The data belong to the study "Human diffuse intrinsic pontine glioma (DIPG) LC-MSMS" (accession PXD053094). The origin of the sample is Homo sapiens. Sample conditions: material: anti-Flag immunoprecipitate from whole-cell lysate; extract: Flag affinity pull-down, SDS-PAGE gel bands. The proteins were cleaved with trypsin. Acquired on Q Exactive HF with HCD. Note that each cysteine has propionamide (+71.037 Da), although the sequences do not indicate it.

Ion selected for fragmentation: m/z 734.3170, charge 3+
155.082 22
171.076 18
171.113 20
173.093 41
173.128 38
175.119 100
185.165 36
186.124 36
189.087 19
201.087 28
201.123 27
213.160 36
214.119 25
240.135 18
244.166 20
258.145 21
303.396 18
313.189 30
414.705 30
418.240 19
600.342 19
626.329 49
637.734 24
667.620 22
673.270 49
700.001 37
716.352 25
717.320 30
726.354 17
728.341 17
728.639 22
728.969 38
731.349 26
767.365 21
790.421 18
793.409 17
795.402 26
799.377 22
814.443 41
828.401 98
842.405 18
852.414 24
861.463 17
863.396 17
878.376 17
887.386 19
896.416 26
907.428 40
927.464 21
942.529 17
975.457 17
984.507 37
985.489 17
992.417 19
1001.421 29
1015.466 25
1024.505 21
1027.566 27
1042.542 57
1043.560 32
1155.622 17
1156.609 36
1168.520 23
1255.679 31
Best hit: AENNSEVGASGYGVPGPTWDR plus a potassium ion in place of a proton (+37.956 Da), site not determined, probability 40% / another sequence or form, probability 60%
Measured neutral mass: 2199.929 Da
Peak annotations: 173.093 a(2), 175.119 y(1), 201.087 b(2), 414.705 y(7)^2, 667.620 y(19)^3, 728.639 precursor-NH3^3, 728.969 precursor-NH3^3 M+1, 731.349 y(6), 828.401 y(7), 878.376 y(17)-NH3^2, 927.464 y(8), 992.417 y(19)-NH3^2